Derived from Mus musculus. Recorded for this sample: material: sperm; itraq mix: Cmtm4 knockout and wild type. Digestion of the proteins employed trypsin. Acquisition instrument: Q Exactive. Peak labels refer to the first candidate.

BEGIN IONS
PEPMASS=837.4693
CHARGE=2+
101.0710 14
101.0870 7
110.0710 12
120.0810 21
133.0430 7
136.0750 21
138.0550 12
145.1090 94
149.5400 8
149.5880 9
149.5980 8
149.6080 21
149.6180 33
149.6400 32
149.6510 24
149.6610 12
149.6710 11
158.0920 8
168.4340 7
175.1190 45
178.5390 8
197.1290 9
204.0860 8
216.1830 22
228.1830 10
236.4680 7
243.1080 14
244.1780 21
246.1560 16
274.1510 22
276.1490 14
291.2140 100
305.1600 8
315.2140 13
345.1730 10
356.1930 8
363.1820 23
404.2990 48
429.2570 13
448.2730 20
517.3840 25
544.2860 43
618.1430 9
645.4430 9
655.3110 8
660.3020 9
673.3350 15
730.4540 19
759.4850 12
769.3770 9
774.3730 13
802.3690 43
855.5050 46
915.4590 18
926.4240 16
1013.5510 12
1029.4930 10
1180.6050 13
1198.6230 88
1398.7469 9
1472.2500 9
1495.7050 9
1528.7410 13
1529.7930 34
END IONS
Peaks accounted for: y1+ 291.2140, cleaved tag 145.1090, y2+ 404.2990, b6+ 802.3690, b4+ 544.2860, y3+ 517.3840, a1+ 216.1830, b1+ 244.1780, b7+ 915.4590, b5+ 673.3350, immonium Q 101.0710, b2+ 315.2140, b3+ 429.2570, a6+ 774.3730, y5+ 759.4850, b8+ 1029.4930, y4+ 645.4430, b5-H2O+ 655.3110, LNQ internal 356.1930
Ranking:
* [+144.1021]-VANDEELNQLLK[+144.1021] 0.99
Formula: C67[13C]6H124N18[15N]2O24
Precursor mass error: +0.1 ppm
Bonds covered: 11 of 11
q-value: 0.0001
Observed mass: 1672.924 Da
Cleavage: one end was not made by the enzyme